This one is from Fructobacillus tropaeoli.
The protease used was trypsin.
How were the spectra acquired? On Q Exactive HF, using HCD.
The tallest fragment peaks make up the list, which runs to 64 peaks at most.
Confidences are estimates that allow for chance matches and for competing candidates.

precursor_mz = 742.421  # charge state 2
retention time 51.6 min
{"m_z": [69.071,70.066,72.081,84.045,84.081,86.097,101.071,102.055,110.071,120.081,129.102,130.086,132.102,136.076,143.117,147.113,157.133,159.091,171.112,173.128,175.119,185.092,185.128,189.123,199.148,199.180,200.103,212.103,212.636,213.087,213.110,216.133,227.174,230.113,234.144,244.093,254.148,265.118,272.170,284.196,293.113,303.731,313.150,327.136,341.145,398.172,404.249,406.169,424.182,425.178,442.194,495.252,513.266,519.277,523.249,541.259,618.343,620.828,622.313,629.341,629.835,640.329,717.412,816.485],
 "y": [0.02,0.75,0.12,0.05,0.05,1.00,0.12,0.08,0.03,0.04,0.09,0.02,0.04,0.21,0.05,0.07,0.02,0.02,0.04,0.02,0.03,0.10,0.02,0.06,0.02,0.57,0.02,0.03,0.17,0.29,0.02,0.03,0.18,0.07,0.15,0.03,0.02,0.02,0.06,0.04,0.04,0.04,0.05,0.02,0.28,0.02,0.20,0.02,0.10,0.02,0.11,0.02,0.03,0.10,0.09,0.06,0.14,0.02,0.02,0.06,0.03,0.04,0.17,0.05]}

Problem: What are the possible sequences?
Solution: LLPDQTVVVN[Deamidated]GLSK, 0.99

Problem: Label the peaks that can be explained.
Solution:
  70.07 P immonium
  72.08 V immonium
  84.05 Q-NH3 immonium
  84.08 K-NH3 immonium
  86.10 L/I immonium
  101.07 Q immonium
  129.10 y1-H2O
  130.09 y1-NH3
  143.12 internal GL-CO
  147.11 y1
  171.11 internal GL
  185.09 internal PD-CO
  199.18 a2
  212.10 internal QT-H2O
  213.09 internal PD
  216.13 y2-H2O
  227.17 b2
  230.11 internal QT
  234.14 y2
  244.09 internal DQ
  341.15 internal PDQ
  404.25 y4
  442.19 internal PDQT
  519.28 y5
  541.26 internal PDQTV
  618.34 y6
  620.83 y12-NH3++
  629.34 y12++
  640.33 internal PDQTVV
  717.41 y7
  816.49 y8

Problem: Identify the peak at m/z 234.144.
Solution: m/z 234.144: y2, the last 2 residues (SK), charge 1+.

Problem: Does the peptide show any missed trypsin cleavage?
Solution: No, none.

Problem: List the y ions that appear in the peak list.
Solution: y1, y2, y4, y5, y6, y7, y8 and y12.